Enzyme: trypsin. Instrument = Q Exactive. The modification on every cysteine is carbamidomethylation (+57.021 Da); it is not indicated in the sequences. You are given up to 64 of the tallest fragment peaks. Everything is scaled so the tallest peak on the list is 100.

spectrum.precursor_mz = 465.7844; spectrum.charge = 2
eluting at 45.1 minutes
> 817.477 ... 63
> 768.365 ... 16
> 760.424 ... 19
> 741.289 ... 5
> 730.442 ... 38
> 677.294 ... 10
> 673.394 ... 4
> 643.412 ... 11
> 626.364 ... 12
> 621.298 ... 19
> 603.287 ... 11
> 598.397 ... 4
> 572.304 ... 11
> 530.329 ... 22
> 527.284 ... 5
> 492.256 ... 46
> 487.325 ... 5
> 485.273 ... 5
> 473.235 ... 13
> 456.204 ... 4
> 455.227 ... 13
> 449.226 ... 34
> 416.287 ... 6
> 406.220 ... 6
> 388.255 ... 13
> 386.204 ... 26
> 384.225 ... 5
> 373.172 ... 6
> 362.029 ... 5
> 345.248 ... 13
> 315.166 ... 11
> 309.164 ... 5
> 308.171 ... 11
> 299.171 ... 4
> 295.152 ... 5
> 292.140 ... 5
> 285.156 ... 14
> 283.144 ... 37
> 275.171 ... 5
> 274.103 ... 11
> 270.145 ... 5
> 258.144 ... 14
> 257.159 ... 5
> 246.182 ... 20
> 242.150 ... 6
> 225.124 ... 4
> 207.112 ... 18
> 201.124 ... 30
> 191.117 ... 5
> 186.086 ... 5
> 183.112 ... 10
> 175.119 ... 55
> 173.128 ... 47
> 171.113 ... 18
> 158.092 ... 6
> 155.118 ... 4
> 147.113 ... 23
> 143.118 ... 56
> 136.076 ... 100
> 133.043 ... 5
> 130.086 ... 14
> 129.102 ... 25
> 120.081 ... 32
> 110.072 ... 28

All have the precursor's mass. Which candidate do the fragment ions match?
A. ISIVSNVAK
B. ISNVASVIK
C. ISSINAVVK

Option C.

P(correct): 99%
Marked peaks: 147.113 y1 | 246.182 y2 | 345.248 y3 | 416.287 y4 | 530.329 y5 | 643.412 y6 | 730.442 y7 | 817.477 y8 | 201.124 b2 | 129.102 y1-H2O | 130.086 y1-NH3 | 257.159 y5-NH3^2+ | 183.112 b2-H2O | 270.145 b3-H2O | 173.128 a2 | 285.156 int. NAV | 299.171 int. INA | 315.166 int. SIN | 384.225 int. NAVV | 386.204 int. SINA